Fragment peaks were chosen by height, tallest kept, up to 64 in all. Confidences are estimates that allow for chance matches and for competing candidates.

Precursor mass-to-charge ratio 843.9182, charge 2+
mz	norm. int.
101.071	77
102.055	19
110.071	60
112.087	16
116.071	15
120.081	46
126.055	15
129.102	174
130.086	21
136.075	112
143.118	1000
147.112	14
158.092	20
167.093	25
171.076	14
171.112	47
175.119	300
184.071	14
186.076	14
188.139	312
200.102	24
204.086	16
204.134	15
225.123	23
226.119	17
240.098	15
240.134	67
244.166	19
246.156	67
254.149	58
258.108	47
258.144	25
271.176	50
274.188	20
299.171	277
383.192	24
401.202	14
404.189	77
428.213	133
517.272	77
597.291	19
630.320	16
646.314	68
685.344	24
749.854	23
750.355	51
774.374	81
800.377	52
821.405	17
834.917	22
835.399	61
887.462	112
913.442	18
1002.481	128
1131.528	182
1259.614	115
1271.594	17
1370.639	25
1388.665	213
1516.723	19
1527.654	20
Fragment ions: 101.071 (immonium Q); 102.055 (immonium E); 112.087 (immonium R-NH3); 143.118 (a1+); 158.092 (y1-NH3+); 171.112 (b1+); 175.119 (y1+); 240.098 (internal-QE-H2O); 240.134 (internal-EK-H2O); 258.108 (internal-QE); 258.144 (internal-EK); 271.176 (a2+); 299.171 (b2+); 404.189 (y3+); 428.213 (b3+); 517.272 (y4+); 630.320 (y10++); 646.314 (y5+); 685.344 (b5+); 749.854 (y12-H2O++); 750.355 (y12-NH3++); 774.374 (y6+); 800.377 (b6+); 834.917 (p-H2O++); 835.399 (p-NH3++); 887.462 (y7+); 1002.481 (y8+); 1131.528 (y9+); 1259.614 (y10+); 1388.665 (y11+); 1516.723 (y12+)
Leading candidate: (cam)-LQEKEDLQELNDR
Estimated confidence: 85%
Formula: C69H115N21O28
Explained intensity: 73%
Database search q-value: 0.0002
Protein's organism: Homo sapiens

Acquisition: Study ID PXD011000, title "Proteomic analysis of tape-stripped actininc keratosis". The sample analysed here came from Homo sapiens. Sample conditions: material: skin stratum corneum (tape strip); clinical group: actinic keratosis lesion. Protease: trypsin. Setup: Q Exactive, HCD.